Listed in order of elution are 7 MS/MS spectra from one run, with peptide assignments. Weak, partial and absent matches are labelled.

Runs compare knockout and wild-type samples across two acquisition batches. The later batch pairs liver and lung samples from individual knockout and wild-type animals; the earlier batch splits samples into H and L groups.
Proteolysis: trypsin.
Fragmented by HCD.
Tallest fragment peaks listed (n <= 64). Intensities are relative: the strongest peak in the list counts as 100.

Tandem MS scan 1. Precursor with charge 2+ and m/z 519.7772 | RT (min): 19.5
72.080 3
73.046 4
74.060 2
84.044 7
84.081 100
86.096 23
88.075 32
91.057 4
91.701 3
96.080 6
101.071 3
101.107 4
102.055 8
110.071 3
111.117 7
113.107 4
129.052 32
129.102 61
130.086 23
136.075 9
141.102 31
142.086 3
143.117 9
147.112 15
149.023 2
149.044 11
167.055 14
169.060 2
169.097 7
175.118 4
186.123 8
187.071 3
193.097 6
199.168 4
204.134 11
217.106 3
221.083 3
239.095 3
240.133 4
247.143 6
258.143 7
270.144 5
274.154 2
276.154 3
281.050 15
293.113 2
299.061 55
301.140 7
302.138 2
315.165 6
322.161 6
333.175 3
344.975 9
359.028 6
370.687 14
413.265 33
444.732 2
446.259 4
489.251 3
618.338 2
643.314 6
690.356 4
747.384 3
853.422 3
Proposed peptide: [Carbamidomethyl]-KYEATLEK
Posterior probability: 35%
Peak labels: 147.112 y1, 276.154 y2, 690.356 y6, 853.422 y7, 186.123 b1, 129.102 y1-H2O, 130.086 y1-NH3, 258.143 y2-H2O, 74.060 imm. T, 84.044 imm. E-H2O, 84.081 imm. K-NH3, 86.096 imm. L/I, 101.107 imm. K, 102.055 imm. E, 136.075 imm. Y

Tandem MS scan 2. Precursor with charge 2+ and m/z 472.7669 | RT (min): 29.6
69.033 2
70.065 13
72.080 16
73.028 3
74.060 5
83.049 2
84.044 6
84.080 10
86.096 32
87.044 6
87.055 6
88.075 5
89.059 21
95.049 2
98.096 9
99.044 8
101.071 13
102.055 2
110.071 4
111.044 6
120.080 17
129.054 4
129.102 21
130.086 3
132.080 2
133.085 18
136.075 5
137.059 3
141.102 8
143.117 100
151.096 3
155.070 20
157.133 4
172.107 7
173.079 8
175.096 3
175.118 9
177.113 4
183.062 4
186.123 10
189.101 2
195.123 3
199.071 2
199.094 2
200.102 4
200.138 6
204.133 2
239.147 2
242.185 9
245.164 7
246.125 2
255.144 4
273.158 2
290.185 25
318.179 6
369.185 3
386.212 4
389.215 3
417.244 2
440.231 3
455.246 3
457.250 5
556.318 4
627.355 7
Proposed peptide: [Carbamidomethyl]-LFAVAPNR
Posterior probability: 40%
Peak labels: 175.118 y1, 386.212 y3, 457.250 y4, 556.318 y5, 627.355 y6, 318.179 b2, 389.215 b3, 369.185 y3-NH3, 143.117 a1, 290.185 a2, 70.065 imm. P, 72.080 imm. V, 86.096 imm. L/I, 87.055 imm. N, 120.080 imm. F

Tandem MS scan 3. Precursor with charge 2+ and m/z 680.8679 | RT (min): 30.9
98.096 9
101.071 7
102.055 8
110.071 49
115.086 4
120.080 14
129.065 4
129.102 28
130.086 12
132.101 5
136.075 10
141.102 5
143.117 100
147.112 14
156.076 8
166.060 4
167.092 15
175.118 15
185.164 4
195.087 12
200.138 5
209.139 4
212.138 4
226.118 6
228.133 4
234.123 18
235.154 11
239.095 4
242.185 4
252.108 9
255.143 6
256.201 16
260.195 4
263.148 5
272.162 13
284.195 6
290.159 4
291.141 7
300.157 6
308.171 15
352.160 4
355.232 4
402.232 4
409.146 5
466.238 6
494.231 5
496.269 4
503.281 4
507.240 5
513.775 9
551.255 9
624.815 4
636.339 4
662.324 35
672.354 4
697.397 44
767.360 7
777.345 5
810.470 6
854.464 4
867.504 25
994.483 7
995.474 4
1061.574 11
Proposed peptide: [Carbamidomethyl]-LEGHGLPTNLPR
Posterior probability: 30%
Close rivals: LEGH[Carbamidomethyl]GLPTNLPR [5%]
Peak labels for the leading candidate: 175.118 y1, 697.397 y6, 810.470 y7, 867.504 y8, 1061.574 y10, 300.157 b2, 494.231 b4, 551.255 b5, 255.143 y2-NH3, 143.117 a1, 272.162 a2, 466.238 a4, 672.354 parent-NH3 2+, 167.092 int. GH-CO, 195.087 int. GH, 200.138 int. NL-CO, 228.133 int. NL, 252.108 int. GHG, 308.171 int. HGL, 102.055 imm. E, 110.071 imm. H

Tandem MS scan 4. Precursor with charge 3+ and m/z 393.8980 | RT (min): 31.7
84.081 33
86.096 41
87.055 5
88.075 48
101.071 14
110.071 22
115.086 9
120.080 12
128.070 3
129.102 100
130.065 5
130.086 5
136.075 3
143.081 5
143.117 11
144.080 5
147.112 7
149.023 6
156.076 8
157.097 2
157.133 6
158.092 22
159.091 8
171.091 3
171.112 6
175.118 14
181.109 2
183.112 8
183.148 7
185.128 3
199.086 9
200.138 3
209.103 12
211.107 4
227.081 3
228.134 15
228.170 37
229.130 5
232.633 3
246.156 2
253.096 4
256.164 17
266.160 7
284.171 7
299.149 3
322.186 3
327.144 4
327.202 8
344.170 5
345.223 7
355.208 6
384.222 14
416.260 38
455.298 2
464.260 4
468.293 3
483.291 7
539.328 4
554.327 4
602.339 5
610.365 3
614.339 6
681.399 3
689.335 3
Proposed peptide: [Carbamidomethyl]-VVAGVATALGHK
Posterior probability: 65%
Peak labels: 147.112 y1, 284.171 y2, 157.097 b1, 256.164 b2, 327.202 b3, 384.222 b4, 483.291 b5, 554.327 b6, 130.086 y1-NH3, 266.160 y2-H2O, 129.102 a1, 228.170 a2, 455.298 a5, 228.134 int. VAG, 84.081 imm. K-NH3, 86.096 imm. L/I, 110.071 imm. H

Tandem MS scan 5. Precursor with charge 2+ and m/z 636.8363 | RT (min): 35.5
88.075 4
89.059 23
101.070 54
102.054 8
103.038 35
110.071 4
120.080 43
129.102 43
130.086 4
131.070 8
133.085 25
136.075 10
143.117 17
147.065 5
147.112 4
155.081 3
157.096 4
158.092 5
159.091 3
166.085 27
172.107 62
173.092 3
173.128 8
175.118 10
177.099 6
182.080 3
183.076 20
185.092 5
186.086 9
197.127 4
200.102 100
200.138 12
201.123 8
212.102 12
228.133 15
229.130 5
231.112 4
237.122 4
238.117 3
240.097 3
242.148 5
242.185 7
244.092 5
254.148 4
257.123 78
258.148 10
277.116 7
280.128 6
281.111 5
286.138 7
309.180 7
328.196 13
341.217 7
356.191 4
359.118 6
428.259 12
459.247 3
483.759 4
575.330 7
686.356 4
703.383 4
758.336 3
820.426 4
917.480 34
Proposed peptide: [Carbamidomethyl]-AAGVPSASITWR
Posterior probability: 40%
Peak labels: 175.118 y1, 575.330 y4, 820.426 y7, 917.480 y8, 459.247 y8 2+, 200.102 b2, 257.123 b3, 356.191 b4, 158.092 y1-NH3, 101.070 a1, 172.107 a2, 229.130 a3, 328.196 a4, 129.102 int. GV-CO, 157.096 int. GV, 173.128 int. SI-CO, 185.092 int. PS, 197.127 int. VP, 201.123 int. SI, 228.133 int. AGV, 254.148 int. GVP, 159.091 imm. W

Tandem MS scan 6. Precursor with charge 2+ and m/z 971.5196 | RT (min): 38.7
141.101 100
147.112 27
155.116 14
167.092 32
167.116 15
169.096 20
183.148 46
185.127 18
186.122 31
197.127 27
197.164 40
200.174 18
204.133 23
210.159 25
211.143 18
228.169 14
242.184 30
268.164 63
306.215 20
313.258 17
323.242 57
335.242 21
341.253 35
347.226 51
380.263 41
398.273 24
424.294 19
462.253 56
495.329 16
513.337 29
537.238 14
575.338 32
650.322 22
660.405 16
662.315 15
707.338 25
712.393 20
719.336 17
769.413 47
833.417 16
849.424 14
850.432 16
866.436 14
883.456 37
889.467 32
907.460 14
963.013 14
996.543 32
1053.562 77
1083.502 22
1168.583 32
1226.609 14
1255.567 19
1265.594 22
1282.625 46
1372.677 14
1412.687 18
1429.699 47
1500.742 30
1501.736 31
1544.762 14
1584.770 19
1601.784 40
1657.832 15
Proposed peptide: KVITAFNDGLNH[Carbamidomethyl]LDSLK
Posterior probability: 75%
Peak labels: 147.112 y1, 347.226 y3, 462.253 y4, 575.338 y5, 769.413 y6, 883.456 y7, 996.543 y8, 1053.562 y9, 1168.583 y10, 1282.625 y11, 1429.699 y12, 1500.742 y13, 1601.784 y14, 907.460 y16 2+, 228.169 b2, 341.253 b3, 513.337 b5, 660.405 b6, 889.467 b8, 242.184 y2-H2O, 866.436 y7-NH3, 1265.594 y11-NH3, 1412.687 y12-NH3, 1584.770 y14-NH3, 849.424 y15-NH3 2+, 210.159 b2-H2O, 211.143 b2-NH3, 323.242 b3-H2O, 424.294 b4-H2O, 495.329 b5-H2O, 833.417 b15-NH3 2+, 200.174 a2, 313.258 a3, 963.013 parent-NH3 2+, 537.238 int. NH[Carbamidomethyl]LD, 1501.736 y13 isotope

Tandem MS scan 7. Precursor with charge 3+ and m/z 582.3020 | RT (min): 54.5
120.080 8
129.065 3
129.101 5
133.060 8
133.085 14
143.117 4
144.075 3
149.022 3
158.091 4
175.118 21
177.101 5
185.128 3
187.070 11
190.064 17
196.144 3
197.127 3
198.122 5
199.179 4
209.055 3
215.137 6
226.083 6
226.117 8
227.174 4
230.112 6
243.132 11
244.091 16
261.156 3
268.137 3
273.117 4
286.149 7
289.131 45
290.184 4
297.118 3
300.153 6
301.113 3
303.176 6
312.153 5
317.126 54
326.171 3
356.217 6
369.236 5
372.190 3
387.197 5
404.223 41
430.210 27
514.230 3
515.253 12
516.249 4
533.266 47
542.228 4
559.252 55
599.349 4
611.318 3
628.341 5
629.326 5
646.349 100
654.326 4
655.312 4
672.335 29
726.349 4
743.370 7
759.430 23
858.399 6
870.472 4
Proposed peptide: [Carbamidomethyl]-C[Carbamidomethyl]VLELADQILETQR
Posterior probability: 70%
Peak labels: 175.118 y1, 303.176 y2, 404.223 y3, 533.266 y4, 646.349 y5, 759.430 y6, 317.126 b2, 430.210 b3, 559.252 b4, 672.335 b5, 743.370 b6, 858.399 b7, 158.091 y1-NH3, 286.149 y2-NH3, 387.197 y3-NH3, 515.253 y4-H2O, 628.341 y5-H2O, 629.326 y5-NH3, 870.472 y7-NH3, 654.326 b5-H2O, 190.064 a1, 289.131 a2, 185.128 int. LA, 187.070 int. AD, 199.179 int. IL-CO, 215.137 int. LE-CO, 227.174 int. IL, 230.112 int. TQ, 243.132 int. LE, 244.091 int. DQ, 300.153 int. LAD, 356.217 int. LEL